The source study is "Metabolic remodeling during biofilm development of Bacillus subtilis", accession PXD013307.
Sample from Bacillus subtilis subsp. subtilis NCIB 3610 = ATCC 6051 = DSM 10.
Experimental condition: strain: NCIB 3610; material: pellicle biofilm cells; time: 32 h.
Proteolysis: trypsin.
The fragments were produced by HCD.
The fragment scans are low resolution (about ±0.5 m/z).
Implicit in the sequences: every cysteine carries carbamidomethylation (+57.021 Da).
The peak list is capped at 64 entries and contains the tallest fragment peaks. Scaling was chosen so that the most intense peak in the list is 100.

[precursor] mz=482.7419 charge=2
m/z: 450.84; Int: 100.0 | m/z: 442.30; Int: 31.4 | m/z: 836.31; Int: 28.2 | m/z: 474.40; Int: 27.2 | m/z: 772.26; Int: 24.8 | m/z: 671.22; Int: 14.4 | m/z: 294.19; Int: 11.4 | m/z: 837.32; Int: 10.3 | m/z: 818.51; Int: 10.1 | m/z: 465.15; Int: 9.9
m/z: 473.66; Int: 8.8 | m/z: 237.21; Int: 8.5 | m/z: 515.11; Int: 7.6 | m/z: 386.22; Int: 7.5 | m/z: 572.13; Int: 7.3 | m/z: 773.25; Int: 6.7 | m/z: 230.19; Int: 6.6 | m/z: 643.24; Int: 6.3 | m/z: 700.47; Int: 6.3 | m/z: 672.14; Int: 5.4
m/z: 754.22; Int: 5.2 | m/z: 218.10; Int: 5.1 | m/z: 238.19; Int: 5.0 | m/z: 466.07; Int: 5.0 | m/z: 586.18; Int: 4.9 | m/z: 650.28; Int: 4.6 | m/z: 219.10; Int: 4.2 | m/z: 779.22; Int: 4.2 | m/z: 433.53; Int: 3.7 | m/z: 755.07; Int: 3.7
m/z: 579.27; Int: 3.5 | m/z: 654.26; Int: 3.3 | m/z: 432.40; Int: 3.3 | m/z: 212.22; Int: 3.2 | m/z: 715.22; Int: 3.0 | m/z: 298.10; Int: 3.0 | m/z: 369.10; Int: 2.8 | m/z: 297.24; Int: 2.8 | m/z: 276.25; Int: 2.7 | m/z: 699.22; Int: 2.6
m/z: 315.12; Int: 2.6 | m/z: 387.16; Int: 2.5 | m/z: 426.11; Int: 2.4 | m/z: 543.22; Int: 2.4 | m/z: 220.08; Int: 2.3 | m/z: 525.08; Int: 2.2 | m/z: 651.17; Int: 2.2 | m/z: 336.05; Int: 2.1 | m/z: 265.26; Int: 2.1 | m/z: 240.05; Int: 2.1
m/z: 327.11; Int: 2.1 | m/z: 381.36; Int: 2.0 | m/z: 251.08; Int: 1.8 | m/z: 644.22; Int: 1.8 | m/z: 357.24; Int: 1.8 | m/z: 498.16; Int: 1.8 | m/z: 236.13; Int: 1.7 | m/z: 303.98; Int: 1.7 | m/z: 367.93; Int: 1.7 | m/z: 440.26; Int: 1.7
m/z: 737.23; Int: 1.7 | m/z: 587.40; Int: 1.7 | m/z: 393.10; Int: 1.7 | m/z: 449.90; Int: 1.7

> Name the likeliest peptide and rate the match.
KGEAEGVM[+15.9949]K [confident, 99%]

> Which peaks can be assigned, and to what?
836.31	y8
671.22	b7
294.19	y2
837.32	y8 13C
473.66	precursor-H2O++
515.11	b5
386.22	b4
572.13	b6
672.14	b7 13C
650.28	y6
779.22	y7
579.27	y5
654.26	b7-NH3
298.10	b3-NH3
369.10	b4-NH3
297.24	b3-H2O
315.12	b3
387.16	b4 13C
651.17	y6 13C